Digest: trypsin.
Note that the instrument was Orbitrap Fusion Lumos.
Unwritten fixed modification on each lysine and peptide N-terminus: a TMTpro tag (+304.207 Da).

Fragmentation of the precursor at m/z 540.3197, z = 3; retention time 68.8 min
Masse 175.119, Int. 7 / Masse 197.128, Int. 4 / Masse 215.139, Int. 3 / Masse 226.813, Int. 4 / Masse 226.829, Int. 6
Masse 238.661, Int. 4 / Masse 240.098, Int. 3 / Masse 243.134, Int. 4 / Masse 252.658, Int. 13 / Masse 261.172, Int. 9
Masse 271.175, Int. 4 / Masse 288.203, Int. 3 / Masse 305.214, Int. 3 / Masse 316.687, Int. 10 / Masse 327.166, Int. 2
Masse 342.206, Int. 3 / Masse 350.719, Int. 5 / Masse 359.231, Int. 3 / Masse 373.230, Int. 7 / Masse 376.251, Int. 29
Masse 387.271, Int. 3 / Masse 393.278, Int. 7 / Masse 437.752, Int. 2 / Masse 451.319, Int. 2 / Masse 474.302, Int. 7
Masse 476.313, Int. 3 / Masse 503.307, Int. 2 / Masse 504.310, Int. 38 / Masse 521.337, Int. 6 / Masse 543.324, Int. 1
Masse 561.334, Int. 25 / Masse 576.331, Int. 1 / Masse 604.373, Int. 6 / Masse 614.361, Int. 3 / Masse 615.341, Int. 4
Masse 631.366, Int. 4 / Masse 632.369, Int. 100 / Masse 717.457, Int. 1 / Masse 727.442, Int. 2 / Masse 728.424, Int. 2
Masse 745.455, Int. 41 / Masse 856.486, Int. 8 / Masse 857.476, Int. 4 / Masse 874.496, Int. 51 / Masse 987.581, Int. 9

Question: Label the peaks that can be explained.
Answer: 175.119: y1+ +R | 288.203: y2+ +I | 387.271: y3+ +V | 474.302: y4+ +S | 561.334: y5+ +S | 316.687: y6++ +A | 373.230: y7++ +L | 437.752: y8++ +E | 376.251: b1+ +A | 504.310: b2+ +Q | 632.369: b3+ +Q | 745.455: b4+ +I | 874.496: b5+ +E | 987.581: b6+ +L | 271.175: y2-NH3+ | 543.324: y5-H2O+ | 614.361: b3-H2O+ | 615.341: b3-NH3+ | 727.442: b4-H2O+ | 728.424: b4-NH3+ | 856.486: b5-H2O+ | 857.476: b5-NH3+ | 476.313: a2+ | 604.373: a3+ | 717.457: a4+ | 215.139: IE-CO internal | 243.134: IE internal | 305.214: cleaved tag

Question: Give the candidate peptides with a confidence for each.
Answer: AQQIELASSVIR (confident, 99%)

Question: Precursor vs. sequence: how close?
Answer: Referenced to the computed m/z of 540.3198, the error is -0.1 ppm.

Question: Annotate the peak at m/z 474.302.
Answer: The ion at m/z 474.302 is y4+, corresponding to the last 4 residues (SVIR), charge 1+.

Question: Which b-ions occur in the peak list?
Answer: b1, b2, b3, b4, b5 and b6.

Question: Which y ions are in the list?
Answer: y1, y2, y3, y4, y5, y6, y7 and y8.